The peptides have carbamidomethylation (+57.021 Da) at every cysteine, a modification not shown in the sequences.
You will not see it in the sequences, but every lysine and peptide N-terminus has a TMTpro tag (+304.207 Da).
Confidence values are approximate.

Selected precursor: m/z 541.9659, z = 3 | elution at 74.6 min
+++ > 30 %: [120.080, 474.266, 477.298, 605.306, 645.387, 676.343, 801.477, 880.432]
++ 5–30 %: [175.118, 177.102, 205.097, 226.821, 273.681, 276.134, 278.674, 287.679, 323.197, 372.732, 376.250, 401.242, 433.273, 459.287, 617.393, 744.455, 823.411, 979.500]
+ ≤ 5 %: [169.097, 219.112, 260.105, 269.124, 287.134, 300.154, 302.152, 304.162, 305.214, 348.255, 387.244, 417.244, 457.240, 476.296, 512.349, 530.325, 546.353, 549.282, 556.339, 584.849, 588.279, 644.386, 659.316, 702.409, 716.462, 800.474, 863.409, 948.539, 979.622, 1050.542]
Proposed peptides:
1. ATPAVGFAMGLER: 0.99
Modifications: only the fixed ones; Mass error: -1.0 ppm; Intensity explained: 89%; Bond coverage: 12 of 12; Measured neutral mass: 1622.876 Da; Residues the ladder does not order: none
Annotation:
b4 645.387
y8 880.432
b2 477.298
y6 676.343
y5 605.306
b6 801.477
y4 474.266
imm F 120.080
y7 823.411
b2-18 459.287
a4 617.393
b1 376.250
y1 175.118
y9 979.500
b5 744.455
internal GF-28 177.102
internal GF 205.097
internal GFA 276.134
y4-17 457.240
y2-17 287.134
y2 304.162
a5 716.462
y3 417.244
y5-17 588.279
a1 348.255
y10 1050.542
internal PA 169.097
internal FA 219.112
internal AMG 260.105
whole tag 305.214
internal MGL 302.152
y6-17 659.316
y8-17 863.409
b3-18 556.339
internal GLE 300.154
a3 546.353
b7 948.539

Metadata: The sample was digested using trypsin. The instrument was Orbitrap Fusion Lumos.